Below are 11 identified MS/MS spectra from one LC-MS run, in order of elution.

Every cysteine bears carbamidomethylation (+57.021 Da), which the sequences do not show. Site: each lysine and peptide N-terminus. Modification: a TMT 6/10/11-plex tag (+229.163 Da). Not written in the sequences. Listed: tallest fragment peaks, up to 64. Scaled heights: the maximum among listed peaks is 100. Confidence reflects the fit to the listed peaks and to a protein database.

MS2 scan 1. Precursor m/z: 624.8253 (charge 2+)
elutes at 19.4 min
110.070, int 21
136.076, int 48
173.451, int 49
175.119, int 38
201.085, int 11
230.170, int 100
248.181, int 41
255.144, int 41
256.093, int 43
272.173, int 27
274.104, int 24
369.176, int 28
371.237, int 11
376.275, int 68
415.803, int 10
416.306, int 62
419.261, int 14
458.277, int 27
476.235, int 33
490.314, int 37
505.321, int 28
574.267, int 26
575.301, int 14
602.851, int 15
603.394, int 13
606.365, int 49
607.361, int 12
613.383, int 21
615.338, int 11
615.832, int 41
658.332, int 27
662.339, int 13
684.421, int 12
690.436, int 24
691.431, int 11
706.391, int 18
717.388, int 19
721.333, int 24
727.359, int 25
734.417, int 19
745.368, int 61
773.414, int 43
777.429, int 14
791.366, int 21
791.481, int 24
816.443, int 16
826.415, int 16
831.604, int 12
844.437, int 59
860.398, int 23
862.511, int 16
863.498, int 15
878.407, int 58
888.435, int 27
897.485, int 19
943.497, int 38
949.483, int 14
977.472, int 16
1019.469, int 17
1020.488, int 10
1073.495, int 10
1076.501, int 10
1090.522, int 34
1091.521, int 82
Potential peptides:
- MDVSESVPR, 0.99
Modified residues: only the fixed ones
Calculated monoisotopic mass: 1247.6383 Da
Mass error: -1.8 ppm
Bond coverage: 8 of 8
Explained peaks: 175.119: y1; 272.173: y2; 371.237: y3; 458.277: y4; 773.414: y7; 888.435: y8; 476.235: b2; 575.301: b3; 662.339: b4; 791.366: b5; 878.407: b6; 977.472: b7; 255.144: y2-NH3; 860.398: b6-H2O; 949.483: a7; 615.832: parent-H2O^2; 230.170: tag ion
Likely co-fragmented peptide: AAVAAAENGLAPTHPVR/3 at m/z 625.35, with 613.383: b5; 684.421: b6; 706.391: y6; 777.429: y7

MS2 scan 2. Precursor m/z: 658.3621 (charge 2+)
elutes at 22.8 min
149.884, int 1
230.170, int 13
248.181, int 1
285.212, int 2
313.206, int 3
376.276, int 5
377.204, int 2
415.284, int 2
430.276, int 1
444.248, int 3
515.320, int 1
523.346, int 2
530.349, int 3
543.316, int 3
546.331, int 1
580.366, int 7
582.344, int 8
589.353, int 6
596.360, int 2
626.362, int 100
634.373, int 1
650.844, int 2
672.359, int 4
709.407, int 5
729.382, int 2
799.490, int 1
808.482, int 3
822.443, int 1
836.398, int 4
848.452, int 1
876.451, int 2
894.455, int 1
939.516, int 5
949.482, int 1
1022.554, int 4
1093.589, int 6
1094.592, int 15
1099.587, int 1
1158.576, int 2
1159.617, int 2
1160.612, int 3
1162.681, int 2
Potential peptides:
- M[+15.9949]MVEGFK, 0.90
Modified residues: oxidation on M1
Calculated monoisotopic mass: 1314.7082 Da
Mass error: +1.1 ppm
Bond coverage: 6 of 6
Explained peaks: 376.276: y1; 523.346: y2; 580.366: y3; 709.407: y4; 808.482: y5; 939.516: y6; 377.204: b1; 444.248: b2-CH4SO; 543.316: b3-CH4SO; 672.359: b4-CH4SO; 729.382: b5-CH4SO; 876.451: b6-CH4SO; 626.362: parent-CH4SO^2; 230.170: tag ion

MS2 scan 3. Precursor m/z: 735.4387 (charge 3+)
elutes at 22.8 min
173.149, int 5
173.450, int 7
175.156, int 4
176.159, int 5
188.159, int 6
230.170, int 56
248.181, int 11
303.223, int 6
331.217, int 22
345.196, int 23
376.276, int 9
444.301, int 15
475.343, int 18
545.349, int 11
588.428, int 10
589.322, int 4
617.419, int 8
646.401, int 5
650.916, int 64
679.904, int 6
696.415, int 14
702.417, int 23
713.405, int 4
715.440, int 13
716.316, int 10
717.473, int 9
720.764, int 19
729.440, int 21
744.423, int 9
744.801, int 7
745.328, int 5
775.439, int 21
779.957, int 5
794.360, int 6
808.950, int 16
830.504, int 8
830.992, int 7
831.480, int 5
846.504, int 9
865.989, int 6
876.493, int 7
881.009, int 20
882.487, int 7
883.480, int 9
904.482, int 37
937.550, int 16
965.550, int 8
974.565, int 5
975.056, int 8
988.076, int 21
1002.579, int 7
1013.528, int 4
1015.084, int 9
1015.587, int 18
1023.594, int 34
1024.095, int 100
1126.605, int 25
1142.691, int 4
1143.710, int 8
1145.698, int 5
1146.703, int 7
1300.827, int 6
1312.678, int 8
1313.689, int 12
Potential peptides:
- TITTEEPKEEIKV, 0.99
Modified residues: only the fixed ones
Calculated monoisotopic mass: 2203.2920 Da
Mass error: +1.0 ppm
Bond coverage: 10 of 12
Explained peaks: 475.343: y2; 588.428: y3; 717.473: y4; 846.504: y5; 1300.827: y7; 650.916: y7^2; 715.440: y8^2; 779.957: y9^2; 881.009: y11^2; 937.550: y12^2; 331.217: b1; 444.301: b2; 545.349: b3; 646.401: b4; 775.439: b5; 904.482: b6; 679.904: b8^2; 744.423: b9^2; 808.950: b10^2; 303.223: a1; 876.493: a6; 729.440: parent-H2O^3; 713.405: internal EEPK; 230.170: tag ion

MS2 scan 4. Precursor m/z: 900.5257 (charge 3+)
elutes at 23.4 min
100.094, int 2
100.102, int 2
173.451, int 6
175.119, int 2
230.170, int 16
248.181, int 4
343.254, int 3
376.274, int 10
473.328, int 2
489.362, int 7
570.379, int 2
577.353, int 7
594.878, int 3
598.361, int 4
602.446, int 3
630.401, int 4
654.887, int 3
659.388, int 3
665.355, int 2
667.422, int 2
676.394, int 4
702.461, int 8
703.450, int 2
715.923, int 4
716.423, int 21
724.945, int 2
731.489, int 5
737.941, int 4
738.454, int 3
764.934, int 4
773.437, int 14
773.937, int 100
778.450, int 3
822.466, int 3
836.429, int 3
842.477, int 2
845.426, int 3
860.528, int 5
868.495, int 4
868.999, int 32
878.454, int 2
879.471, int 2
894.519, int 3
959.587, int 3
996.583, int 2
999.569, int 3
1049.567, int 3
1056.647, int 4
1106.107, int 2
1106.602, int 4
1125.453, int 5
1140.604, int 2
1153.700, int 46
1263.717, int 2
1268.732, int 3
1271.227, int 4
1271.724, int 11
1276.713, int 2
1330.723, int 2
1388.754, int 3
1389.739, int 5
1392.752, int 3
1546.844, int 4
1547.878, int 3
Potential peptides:
- KDKEAGDDPPVEEILK, 0.99
Modified residues: only the fixed ones
Calculated monoisotopic mass: 2698.5564 Da
Mass error: -0.4 ppm
Bond coverage: 12 of 15
Explained peaks: 376.274: y1; 489.362: y2; 602.446: y3; 731.489: y4; 860.528: y5; 959.587: y6; 1056.647: y7; 1153.700: y8; 577.353: y8^2; 1268.732: y9; 999.569: y14^2; 702.461: b2; 594.878: b4^2; 630.401: b5^2; 716.423: b7^2; 1546.844: b8; 773.937: b8^2; 822.466: b9^2; 1049.567: b13^2; 1106.107: b14^2; 764.934: b8-H2O^2; 894.519: parent-H2O^3; 665.355: internal PPVEEI; 230.170: tag ion; 1106.602: b14^2 iso1

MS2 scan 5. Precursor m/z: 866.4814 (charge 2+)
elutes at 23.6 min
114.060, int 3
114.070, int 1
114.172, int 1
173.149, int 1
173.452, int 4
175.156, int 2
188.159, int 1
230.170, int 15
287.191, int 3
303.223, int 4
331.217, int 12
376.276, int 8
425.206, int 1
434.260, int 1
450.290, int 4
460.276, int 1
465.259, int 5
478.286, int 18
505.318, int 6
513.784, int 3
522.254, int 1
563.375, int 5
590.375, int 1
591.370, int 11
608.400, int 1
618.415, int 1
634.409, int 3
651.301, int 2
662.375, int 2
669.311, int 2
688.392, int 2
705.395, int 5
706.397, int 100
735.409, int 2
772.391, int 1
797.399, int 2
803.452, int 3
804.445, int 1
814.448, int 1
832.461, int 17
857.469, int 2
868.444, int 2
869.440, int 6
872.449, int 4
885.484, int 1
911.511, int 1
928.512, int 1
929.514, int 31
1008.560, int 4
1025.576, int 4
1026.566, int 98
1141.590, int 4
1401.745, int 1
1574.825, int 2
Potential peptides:
- TFIDPPPTEEK, 0.99
Modified residues: only the fixed ones
Calculated monoisotopic mass: 1730.9496 Da
Mass error: -0.8 ppm
Bond coverage: 9 of 10
Explained peaks: 376.276: y1; 505.318: y2; 735.409: y4; 832.461: y5; 929.514: y6; 465.259: y6^2; 1026.566: y7; 513.784: y7^2; 1141.590: y8; 1401.745: y10; 331.217: b1; 478.286: b2; 591.370: b3; 706.397: b4; 803.452: b5; 814.448: y5-H2O; 911.511: y6-H2O; 1008.560: y7-H2O; 460.276: b2-H2O; 688.392: b4-H2O; 303.223: a1; 450.290: a2; 563.375: a3; 857.469: parent-H2O^2; 425.206: internal PPTE; 522.254: internal PPPTE; 651.301: internal PPPTEE; 230.170: tag ion

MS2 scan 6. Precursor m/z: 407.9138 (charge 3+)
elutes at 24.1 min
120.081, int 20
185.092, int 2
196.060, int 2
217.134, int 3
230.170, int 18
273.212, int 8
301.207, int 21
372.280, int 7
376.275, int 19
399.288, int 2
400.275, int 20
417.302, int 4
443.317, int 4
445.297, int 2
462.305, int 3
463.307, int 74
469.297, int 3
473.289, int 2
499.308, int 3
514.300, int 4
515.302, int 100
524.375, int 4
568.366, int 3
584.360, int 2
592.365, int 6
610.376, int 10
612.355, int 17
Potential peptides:
- AVDPFSK, 0.99
Modified residues: only the fixed ones
Calculated monoisotopic mass: 1220.7171 Da
Mass error: +2.0 ppm
Bond coverage: 6 of 6
Explained peaks: 376.275: y1; 463.307: y2; 610.376: y3; 301.207: b1; 400.275: b2; 515.302: b3; 612.355: b4; 445.297: y2-H2O; 592.365: y3-H2O; 273.212: a1; 372.280: a2; 584.360: a4; 120.081: imm F; 230.170: tag ion

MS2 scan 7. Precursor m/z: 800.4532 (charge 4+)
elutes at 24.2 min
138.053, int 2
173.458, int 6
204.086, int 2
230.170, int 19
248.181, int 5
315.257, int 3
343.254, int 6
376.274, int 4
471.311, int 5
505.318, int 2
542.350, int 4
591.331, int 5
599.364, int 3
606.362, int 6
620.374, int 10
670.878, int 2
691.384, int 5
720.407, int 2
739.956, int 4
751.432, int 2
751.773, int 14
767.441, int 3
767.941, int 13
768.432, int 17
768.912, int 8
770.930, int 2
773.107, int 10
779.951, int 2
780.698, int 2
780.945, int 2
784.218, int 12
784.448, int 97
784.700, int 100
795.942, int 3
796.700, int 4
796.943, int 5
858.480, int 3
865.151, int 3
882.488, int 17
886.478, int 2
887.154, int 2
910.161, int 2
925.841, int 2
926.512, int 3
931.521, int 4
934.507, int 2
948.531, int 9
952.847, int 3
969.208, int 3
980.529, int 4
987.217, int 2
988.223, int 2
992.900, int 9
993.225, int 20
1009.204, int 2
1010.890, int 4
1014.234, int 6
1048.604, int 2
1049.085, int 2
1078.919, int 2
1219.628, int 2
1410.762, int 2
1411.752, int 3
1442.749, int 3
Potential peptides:
- IQAGPADKPM[+15.9949]IYVEYKGEEK, 0.99
Modified residues: oxidation on M10
Calculated monoisotopic mass: 3197.7818 Da
Mass error: +0.6 ppm
Bond coverage: 13 of 19
Explained peaks: 376.274: y1; 505.318: y2; 691.384: y4; 606.362: y6^2; 670.878: y7^2; 720.407: y8^2; 858.480: y10^2; 980.529: y12^2; 773.107: y13^3; 886.478: y17^3; 910.161: y18^3; 952.847: y19^3; 343.254: b1; 471.311: b2; 542.350: b3; 599.364: b4; 882.488: b7; 620.374: b8^2; 948.531: y12-CH4SO^2; 315.257: a1; 784.448: parent-CH4SO^4; 795.942: parent-H2O^4; 230.170: tag ion; 784.700: parent-CH4SO^4 iso1

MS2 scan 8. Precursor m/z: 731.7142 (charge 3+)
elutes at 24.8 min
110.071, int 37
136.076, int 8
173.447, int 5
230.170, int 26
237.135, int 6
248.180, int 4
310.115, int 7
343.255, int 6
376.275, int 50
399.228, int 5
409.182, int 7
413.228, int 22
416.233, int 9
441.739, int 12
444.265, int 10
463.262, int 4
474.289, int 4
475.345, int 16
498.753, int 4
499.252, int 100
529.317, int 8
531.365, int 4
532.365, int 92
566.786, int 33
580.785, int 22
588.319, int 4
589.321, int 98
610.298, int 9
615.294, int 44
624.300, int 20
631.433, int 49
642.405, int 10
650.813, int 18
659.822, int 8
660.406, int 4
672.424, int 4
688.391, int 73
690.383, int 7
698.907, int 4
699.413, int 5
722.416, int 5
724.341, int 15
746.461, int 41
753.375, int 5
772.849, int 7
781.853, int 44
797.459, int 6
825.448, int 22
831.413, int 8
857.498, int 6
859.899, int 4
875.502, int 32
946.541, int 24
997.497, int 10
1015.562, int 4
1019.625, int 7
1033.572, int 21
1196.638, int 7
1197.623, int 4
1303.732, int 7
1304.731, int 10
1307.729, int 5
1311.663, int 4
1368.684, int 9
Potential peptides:
- LMDVHGDYSAEDVGVK, 0.99
Modified residues: only the fixed ones
Calculated monoisotopic mass: 2192.1189 Da
Mass error: +0.8 ppm
Bond coverage: 14 of 15
Explained peaks: 376.275: y1; 475.345: y2; 532.365: y3; 631.433: y4; 746.461: y5; 875.502: y6; 946.541: y7; 1033.572: y8; 1196.638: y9; 1311.663: y10; 1368.684: y11; 753.375: y12^2; 343.255: b1; 589.321: b3; 688.391: b4; 825.448: b5; 413.228: b5^2; 441.739: b6^2; 997.497: b7; 499.252: b7^2; 580.785: b8^2; 624.300: b9^2; 659.822: b10^2; 724.341: b11^2; 781.853: b12^2; 859.899: b14^2; 857.498: y6-H2O; 1015.562: y8-H2O; 615.294: b9-H2O^2; 650.813: b10-H2O^2; 772.849: b12-H2O^2; 797.459: a5; 237.135: internal VH; 310.115: internal HGD; 409.182: internal DVHG; 110.071: imm H; 136.076: imm Y; 230.170: tag ion

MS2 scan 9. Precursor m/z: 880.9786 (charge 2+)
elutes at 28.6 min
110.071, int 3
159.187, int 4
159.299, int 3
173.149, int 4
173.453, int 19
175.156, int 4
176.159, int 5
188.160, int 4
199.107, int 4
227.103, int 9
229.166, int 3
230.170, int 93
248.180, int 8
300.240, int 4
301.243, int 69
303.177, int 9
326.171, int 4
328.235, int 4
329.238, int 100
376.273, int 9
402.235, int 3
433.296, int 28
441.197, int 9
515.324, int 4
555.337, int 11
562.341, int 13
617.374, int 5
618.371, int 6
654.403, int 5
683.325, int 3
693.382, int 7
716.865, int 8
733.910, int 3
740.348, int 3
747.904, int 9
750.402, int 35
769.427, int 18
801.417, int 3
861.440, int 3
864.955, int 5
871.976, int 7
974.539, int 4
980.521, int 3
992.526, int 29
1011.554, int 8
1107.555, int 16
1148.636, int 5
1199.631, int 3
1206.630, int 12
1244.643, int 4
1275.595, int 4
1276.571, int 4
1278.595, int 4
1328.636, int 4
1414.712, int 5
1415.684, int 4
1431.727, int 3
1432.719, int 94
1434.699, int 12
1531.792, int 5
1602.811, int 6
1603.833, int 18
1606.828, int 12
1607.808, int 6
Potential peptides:
- VPEVDLEGMEGK, 0.99
Modified residues: only the fixed ones
Calculated monoisotopic mass: 1759.9432 Da
Mass error: -0.3 ppm
Bond coverage: 9 of 11
Explained peaks: 376.273: y1; 433.296: y2; 562.341: y3; 693.382: y4; 750.402: y5; 992.526: y7; 1107.555: y8; 1206.630: y9; 1432.719: y11; 716.865: y11^2; 329.238: b1; 555.337: b3; 654.403: b4; 769.427: b5; 1011.554: b7; 1199.631: b9; 861.440: y6-H2O; 1414.712: y11-H2O; 1415.684: y11-NH3; 301.243: a1; 871.976: parent-H2O^2; 199.107: internal PE-CO; 227.103: internal PE; 326.171: internal PEV; 441.197: internal PEVD; 683.325: internal PEVDLE; 230.170: tag ion

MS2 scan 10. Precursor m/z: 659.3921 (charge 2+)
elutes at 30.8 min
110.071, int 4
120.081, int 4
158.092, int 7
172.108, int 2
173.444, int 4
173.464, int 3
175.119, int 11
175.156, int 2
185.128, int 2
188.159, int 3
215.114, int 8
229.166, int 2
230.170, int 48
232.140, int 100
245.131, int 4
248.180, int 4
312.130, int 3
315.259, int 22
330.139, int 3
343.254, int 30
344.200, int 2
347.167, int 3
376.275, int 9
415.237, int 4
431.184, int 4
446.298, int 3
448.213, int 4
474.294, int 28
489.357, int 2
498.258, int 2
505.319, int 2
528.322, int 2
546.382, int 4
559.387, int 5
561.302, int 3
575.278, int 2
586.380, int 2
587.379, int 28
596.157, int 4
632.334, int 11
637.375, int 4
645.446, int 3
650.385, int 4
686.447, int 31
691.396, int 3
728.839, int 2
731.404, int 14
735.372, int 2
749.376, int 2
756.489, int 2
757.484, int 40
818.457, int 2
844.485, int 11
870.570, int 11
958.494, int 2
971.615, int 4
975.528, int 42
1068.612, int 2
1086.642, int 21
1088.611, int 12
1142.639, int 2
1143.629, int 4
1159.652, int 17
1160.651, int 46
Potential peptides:
- IMIVAITDGR, 0.99
Modified residues: only the fixed ones
Calculated monoisotopic mass: 1316.7689 Da
Mass error: +0.6 ppm
Bond coverage: 9 of 9
Explained peaks: 175.119: y1; 232.140: y2; 347.167: y3; 448.213: y4; 561.302: y5; 632.334: y6; 731.404: y7; 844.485: y8; 975.528: y9; 343.254: b1; 474.294: b2; 587.379: b3; 686.447: b4; 757.484: b5; 870.570: b6; 971.615: b7; 1086.642: b8; 158.092: y1-NH3; 215.114: y2-NH3; 330.139: y3-NH3; 431.184: y4-NH3; 958.494: y9-NH3; 315.259: a1; 446.298: a2; 559.387: a3; 650.385: parent-H2O^2; 185.128: internal AI; 245.131: internal MI; 344.200: internal MIV; 415.237: internal MIVA; 230.170: tag ion

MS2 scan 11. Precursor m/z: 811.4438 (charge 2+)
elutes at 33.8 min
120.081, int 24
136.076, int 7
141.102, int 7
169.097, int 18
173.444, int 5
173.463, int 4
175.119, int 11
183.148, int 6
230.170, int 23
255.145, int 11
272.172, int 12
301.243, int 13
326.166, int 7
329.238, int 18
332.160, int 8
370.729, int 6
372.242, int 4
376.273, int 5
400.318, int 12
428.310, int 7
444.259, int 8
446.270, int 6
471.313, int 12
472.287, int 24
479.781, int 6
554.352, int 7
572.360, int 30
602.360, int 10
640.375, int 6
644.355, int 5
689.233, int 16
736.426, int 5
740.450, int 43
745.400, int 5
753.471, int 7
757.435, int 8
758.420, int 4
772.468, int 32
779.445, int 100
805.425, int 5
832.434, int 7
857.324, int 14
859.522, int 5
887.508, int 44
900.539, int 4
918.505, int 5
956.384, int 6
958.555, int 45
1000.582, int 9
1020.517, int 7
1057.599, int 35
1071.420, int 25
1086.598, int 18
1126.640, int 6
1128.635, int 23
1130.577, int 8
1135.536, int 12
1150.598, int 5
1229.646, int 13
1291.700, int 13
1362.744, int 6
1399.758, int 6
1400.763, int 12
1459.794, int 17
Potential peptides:
- VVM[+15.9949]ELFADVTPR, 0.99
Modified residues: oxidation on M3
Calculated monoisotopic mass: 1620.8748 Da
Mass error: -1.1 ppm
Bond coverage: 7 of 11
Explained peaks: 175.119: y1; 272.172: y2; 472.287: y4; 805.425: y7; 918.505: y8; 329.238: b1; 428.310: b2; 1150.598: b8; 255.145: y2-NH3; 1130.577: y10-CH4SO; 1229.646: y11-CH4SO; 753.471: b5-CH4SO; 900.539: b6-CH4SO; 1086.598: b8-CH4SO; 301.243: a1; 400.318: a2; 779.445: parent-CH4SO^2; 120.081: imm F; 230.170: tag ion

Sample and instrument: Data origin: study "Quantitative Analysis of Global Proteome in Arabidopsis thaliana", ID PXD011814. The origin of the sample is Arabidopsis thaliana. Proteolysis: trypsin. Instrument: Q Exactive (fragmentation by HCD).